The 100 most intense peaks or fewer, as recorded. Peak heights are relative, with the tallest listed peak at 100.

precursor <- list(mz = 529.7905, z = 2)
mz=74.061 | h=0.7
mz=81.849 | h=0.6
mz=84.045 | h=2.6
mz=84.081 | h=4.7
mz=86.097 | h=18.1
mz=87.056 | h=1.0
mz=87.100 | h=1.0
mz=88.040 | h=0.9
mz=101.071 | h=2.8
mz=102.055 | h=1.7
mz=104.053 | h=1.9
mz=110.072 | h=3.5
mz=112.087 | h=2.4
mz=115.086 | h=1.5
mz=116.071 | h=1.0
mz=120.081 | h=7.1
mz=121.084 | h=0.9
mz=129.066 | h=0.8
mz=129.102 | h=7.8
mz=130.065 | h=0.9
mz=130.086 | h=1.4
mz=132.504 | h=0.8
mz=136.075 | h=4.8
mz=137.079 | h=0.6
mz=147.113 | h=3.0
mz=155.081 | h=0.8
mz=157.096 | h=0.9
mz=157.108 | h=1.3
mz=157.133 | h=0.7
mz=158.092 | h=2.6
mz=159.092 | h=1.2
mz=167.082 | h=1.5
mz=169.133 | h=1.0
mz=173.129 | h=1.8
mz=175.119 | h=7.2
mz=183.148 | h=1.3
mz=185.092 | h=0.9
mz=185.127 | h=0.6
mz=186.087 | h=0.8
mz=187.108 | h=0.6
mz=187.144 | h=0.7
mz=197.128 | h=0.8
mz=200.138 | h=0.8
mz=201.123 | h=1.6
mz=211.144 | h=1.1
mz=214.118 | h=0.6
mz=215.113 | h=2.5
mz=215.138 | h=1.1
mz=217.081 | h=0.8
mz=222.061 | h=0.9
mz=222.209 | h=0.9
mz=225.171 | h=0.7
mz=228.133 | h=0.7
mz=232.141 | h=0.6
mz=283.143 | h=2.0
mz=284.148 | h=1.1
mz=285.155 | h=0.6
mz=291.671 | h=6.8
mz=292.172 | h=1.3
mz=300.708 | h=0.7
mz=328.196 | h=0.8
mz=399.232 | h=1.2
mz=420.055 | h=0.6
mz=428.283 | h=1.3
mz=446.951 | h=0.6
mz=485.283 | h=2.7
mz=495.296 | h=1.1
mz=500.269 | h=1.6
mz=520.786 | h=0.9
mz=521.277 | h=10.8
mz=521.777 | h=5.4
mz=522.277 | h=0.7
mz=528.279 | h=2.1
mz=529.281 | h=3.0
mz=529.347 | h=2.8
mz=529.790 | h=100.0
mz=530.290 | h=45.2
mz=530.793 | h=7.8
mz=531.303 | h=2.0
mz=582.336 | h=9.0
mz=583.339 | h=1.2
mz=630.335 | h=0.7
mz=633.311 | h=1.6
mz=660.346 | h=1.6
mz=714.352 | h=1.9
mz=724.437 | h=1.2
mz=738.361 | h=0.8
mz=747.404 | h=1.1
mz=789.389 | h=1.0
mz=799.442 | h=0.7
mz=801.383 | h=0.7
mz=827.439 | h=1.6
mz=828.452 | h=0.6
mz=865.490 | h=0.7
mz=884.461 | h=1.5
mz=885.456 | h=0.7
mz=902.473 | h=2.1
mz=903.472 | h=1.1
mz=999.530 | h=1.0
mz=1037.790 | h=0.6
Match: RLEEWLGR, probability 99%
Molecular formula: C47H75N15O13
Intensity explained: 66%
Cleavages seen: 6 of 7
Source protein: Methionine--tRNA ligase, cytoplasmic (MARS1, P56192)
Residues: 460-467
Order not shown by the fragments: E4-W5
Matched peaks:
- 175.119: y1
- 232.141: y2
- 660.346: y5
- 789.389: y6
- 902.473: y7
- 399.232: b3
- 714.352: b5
- 827.439: b6
- 884.461: b7
- 157.108: y1-H2O
- 158.092: y1-NH3
- 215.113: y2-NH3
- 328.196: y3-NH3
- 799.442: a6
- 520.786: precursor-H2O++
- 521.277: precursor-NH3++
- 529.790: precursor++
- 84.045: imm(E-H2O)
- 86.097: imm(L/I)
- 102.055: imm(E)
- 112.087: imm(R-NH3)
- 159.092: imm(W)
- 87.100: imm(L/I) M+1
- 521.777: precursor-NH3++ M+1
- 522.277: precursor-NH3++ M+2
- 530.290: precursor++ M+1
- 530.793: precursor++ M+2
- 903.472: y7 M+1

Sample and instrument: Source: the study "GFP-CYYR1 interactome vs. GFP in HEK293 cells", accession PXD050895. The sample was taken from Homo sapiens. GFP-Trap pull-down from transfected HEK293 lysates, on-bead trypsin/LysC digestion, C18 StageTip desalting; nanoLC (50 cm C18, 91 min gradient) on Q Exactive HF-X, data-dependent top-20 HCD, label-free quantification. Sample details: strain: HEK293; material: cell lysate; extract: GFP-Trap affinity pull-down. Protease used: trypsin. The peptide ions were fragmented by HCD; the mass spectrometer was Q Exactive HF-X.